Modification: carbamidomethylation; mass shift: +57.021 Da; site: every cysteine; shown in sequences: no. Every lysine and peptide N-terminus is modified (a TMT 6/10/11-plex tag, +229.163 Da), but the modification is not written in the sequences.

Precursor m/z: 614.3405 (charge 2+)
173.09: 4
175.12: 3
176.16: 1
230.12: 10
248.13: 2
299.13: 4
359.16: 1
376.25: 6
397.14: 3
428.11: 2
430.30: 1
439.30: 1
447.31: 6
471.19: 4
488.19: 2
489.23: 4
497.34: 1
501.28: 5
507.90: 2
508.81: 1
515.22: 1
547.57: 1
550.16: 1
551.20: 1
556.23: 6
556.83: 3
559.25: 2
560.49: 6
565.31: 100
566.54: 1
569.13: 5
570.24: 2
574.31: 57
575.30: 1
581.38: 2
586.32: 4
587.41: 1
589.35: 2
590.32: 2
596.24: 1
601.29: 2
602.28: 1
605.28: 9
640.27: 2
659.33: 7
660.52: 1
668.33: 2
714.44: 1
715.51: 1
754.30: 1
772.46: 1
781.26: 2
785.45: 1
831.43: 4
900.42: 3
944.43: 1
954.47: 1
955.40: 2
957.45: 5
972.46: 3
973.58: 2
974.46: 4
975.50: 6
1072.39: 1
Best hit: S(ph)GDVLAK 0.99
Modified residues: phosphorylation on S1; Elemental formula: C45[13C]8H93N10[15N]2O18P; Precursor neutral mass: 1226.666 Da
Peak annotations:
376.25  y1
447.31  y2
560.49  y3
659.33  y4
831.43  y6
397.14  b1
569.13  b3
471.19  b3-H3PO4
565.31  p-H3PO4 2+
605.28  p-H2O 2+
660.52  y4 iso1

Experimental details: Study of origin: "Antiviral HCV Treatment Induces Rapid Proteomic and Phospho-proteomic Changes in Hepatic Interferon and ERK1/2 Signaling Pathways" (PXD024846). The sample material stems from Homo sapiens. Tandem mass spectra were obtained on Orbitrap Fusion. Low-resolution MS/MS; allow 0.5 m/z on fragment masses.